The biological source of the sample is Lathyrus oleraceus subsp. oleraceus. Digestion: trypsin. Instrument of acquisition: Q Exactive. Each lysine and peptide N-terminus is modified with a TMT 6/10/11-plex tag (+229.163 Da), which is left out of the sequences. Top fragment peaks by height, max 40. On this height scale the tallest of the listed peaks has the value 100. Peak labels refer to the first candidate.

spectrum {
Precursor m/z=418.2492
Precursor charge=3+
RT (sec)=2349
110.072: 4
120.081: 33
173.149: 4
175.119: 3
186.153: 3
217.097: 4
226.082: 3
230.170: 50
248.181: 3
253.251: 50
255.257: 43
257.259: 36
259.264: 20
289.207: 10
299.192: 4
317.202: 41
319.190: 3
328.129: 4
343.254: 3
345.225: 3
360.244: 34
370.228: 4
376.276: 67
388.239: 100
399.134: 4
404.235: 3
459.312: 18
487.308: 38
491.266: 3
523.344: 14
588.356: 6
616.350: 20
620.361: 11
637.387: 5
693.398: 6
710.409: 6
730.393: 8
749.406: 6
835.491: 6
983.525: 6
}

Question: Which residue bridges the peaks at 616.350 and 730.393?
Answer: The match is asparagine (N): gap 114.043, residue mass 114.043.

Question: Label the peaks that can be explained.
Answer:
376.276: y1+ +K
523.344: y2+ +F
637.387: y3+ +N
317.202: b1+ +S
388.239: b2+ +A
487.308: b3+ +V
616.350: b4+ +E
730.393: b5+ +N
620.361: y3-NH3+
749.406: y4-NH3+
370.228: b2-H2O+
289.207: a1+
360.244: a2+
459.312: a3+
588.356: a4+
120.081: immonium F
230.170: whole tag

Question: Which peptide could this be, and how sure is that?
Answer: SAVENFK
Probability correct: 99%
Not ruled out: none

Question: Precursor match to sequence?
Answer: Taking 418.2482 as the calculated m/z, the error equals +2.3 ppm.

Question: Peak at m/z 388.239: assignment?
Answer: The peak at m/z 388.239 belongs to b2+, i.e. the first 2 residues (SA), charge 1+.

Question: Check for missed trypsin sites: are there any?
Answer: No missed cleavages.